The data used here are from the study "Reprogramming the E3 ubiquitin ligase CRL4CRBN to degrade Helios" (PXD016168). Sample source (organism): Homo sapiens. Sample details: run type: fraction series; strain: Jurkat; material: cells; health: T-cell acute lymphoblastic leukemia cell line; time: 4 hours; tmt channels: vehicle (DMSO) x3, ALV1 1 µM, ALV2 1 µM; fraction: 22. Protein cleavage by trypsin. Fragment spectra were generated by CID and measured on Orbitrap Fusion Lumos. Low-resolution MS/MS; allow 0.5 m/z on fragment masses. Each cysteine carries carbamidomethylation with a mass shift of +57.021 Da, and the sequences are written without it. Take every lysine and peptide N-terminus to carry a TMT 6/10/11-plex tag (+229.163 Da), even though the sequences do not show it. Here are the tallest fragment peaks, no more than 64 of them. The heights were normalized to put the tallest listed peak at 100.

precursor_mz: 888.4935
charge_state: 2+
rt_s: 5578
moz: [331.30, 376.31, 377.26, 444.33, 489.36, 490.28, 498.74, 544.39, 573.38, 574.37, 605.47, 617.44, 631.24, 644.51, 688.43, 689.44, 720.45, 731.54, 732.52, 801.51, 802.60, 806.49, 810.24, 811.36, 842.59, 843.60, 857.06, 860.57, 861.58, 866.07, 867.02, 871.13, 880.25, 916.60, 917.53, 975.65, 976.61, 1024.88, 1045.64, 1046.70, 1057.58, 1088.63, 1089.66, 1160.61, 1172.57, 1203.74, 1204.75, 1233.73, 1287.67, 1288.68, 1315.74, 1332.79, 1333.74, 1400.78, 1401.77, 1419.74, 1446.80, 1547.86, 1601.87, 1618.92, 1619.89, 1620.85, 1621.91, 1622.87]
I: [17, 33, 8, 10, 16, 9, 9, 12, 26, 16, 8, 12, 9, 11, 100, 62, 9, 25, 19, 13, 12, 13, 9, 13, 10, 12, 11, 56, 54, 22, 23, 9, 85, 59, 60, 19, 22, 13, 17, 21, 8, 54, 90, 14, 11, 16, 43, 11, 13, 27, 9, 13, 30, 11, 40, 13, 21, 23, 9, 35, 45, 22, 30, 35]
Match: TIEDLDENQLK (confidence 0.99)
PTMs: only the fixed ones | Theoretical neutral mass: 1774.9718 Da | Mass error: +0.3 ppm | From protein: Damage-control phosphatase ARMT1 (ARMT1, Q9H993) | Organism: Homo sapiens | Measured neutral mass: 1774.972 Da
Marked peaks:
b1	331.30
y1	376.31
y1 M+1	377.26
b2	444.33
y2	489.36
b3	573.38
y3	617.44
b4	688.43
y4	731.54
b5	801.51
y5-H2O	842.59
y5	860.57
b6	916.60
y6	975.65
b7	1045.64
y7	1088.63
y8	1203.74
b9	1287.67
y9-NH3	1315.74
y9	1332.79
b10	1400.78